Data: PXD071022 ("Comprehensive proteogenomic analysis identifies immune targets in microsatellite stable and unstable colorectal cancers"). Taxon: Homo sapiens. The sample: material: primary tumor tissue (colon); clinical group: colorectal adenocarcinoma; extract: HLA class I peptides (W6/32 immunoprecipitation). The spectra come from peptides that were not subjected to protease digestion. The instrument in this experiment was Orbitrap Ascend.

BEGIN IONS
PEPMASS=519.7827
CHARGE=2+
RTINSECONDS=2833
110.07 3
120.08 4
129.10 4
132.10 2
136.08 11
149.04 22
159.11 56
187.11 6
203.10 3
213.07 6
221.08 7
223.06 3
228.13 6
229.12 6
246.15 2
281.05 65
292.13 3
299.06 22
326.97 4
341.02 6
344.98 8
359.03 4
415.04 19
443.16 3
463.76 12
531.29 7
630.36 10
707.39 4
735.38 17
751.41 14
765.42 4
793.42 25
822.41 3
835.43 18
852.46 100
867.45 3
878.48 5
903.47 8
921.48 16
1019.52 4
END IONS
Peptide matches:
* SVTSRVYQV [99%]
Formula: C45H75N13O15 | Share of listed intensity explained: 56% | Precursor neutral mass: 1037.551 Da | Residues whose order the peaks leave open: S1-V2, S4-R5
What each peak is:
136.08,imm Y
159.11,a2
187.11,b2
228.13,y2-18
229.12,y2-17
246.15,y2
292.13,YQ internal
531.29,b5
630.36,b6
751.41,y6
765.42,a7
793.42,b7
835.43,y7-17
852.46,y7
903.47,b8-18
921.48,b8